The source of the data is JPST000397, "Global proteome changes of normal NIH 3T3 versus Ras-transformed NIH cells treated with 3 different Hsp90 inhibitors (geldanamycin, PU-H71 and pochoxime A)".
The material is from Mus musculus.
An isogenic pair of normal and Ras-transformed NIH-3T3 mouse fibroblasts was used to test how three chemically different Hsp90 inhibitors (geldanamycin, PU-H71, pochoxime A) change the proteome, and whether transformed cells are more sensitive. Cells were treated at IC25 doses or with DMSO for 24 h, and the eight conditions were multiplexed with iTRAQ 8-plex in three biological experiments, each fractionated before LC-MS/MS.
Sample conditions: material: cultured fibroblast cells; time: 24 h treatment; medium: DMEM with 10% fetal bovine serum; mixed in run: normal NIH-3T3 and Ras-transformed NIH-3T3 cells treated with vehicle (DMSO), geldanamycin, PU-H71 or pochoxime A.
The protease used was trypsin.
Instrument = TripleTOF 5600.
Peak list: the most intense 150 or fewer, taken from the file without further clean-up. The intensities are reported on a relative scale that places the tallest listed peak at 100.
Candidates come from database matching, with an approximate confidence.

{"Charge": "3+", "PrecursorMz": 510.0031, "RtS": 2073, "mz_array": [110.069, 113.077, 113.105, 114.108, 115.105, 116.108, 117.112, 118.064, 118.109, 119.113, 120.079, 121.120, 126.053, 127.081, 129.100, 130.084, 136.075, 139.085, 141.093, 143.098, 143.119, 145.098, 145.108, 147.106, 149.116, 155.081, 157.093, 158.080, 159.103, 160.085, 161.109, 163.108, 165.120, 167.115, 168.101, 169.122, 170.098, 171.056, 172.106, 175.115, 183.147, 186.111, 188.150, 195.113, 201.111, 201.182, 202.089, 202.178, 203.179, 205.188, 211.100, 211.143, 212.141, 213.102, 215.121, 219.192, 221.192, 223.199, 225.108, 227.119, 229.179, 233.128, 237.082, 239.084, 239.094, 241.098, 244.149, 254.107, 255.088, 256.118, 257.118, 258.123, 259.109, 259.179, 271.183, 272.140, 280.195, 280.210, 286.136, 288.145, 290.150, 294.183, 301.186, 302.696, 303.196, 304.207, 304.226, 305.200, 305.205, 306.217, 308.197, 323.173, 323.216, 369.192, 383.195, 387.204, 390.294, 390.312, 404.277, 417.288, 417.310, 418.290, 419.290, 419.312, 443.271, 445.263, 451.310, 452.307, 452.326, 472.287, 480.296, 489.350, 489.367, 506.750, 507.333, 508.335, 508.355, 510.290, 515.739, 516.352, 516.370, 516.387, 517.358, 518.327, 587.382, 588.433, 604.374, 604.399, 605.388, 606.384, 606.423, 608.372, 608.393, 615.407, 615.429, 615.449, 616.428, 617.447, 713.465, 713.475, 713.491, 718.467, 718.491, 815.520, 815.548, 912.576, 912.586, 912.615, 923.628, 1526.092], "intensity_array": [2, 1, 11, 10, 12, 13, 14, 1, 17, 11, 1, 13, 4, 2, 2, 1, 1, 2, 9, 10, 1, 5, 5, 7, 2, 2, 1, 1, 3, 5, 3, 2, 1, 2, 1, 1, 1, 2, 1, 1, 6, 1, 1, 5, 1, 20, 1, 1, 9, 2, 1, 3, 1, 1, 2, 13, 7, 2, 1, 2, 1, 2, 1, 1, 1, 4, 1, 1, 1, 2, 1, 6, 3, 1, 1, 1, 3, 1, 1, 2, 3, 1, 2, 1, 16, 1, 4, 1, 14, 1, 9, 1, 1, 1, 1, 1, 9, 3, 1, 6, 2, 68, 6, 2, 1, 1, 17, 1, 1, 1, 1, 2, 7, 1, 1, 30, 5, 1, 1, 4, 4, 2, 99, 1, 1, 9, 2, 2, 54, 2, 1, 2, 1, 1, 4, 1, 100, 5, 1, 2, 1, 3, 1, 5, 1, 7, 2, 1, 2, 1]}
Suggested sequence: [iTRAQ8plex]-IVVPPLPGK[iTRAQ8plex], high
PTMs: an iTRAQ 8-plex tag on the N-terminus and an iTRAQ 8-plex tag on K9
Formula: C59[13C]14H126N16[15N]2O16
Calculated mass: 1527.0010 Da
Intensity explained: 64%
Bonds covered: 8 of 8
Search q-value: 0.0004
Organism: Mus musculus
Precursor neutral mass: 1526.987 Da
Peak annotations: 451.310 y1; 508.335 y2; 605.388 y3; 303.196 y3(2+); 718.467 y4; 815.520 y5; 912.586 y6; 418.290 b1; 517.358 b2; 616.428 b3; 713.475 b4; 923.628 b6; 390.294 a1; 489.367 a2; 588.433 a3; 155.081 int. PG; 183.147 int. PL-CO; 211.143 int. PL; 113.105 reporter; 114.108 reporter; 115.105 reporter; 116.108 reporter; 117.112 reporter; 118.109 reporter; 119.113 reporter; 121.120 reporter; 419.290 b1+i